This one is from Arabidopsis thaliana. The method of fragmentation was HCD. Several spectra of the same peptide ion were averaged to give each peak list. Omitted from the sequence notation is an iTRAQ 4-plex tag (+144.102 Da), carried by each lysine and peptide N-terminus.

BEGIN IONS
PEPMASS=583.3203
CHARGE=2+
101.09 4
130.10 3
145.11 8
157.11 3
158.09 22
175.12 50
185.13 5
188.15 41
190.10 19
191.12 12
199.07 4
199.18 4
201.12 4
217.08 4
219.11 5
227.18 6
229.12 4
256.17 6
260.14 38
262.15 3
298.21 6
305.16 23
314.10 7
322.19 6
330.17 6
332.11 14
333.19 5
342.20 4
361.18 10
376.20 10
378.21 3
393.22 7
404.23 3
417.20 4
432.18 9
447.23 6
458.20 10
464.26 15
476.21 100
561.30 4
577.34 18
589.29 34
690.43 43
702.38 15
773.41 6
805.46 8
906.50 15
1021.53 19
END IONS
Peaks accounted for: y_1 175.12, y_2 322.19, y_3 393.22, y_4 464.26, y_5 577.34, y_6 690.43, y_7 805.46, y_8 906.50, b_1 260.14, b_2 361.18, b_3 476.21, b_4 589.29, b_5 702.38, b_6 773.41, y_1-H2O 157.11, y_1-NH3 158.09, y_2-NH3 305.16, y_3-NH3 376.20, y_4-NH3 447.23, b_3-H2O 458.20, a_2 333.19, a_4 561.30, LA internal 185.13, AF-CO internal 191.12, TD-H2O internal 199.07, IL-CO internal 199.18, DI-CO internal 201.12, TD internal 217.08, AF internal 219.11, IL internal 227.18, DI internal 229.12, LAA internal 256.17, ILA internal 298.21, TDI internal 330.17, DIL internal 342.20, whole tag 145.11
Proposed peptide: DTDILAAFR - firm
Modified residues: only the fixed ones
Molecular formula: C49[13C]3H84N13[15N]O16
Protein: Ribulose bisphosphate carboxylase large chain (rbcL, O03042)
Residues: 33-41
Residues whose order the peaks leave open: none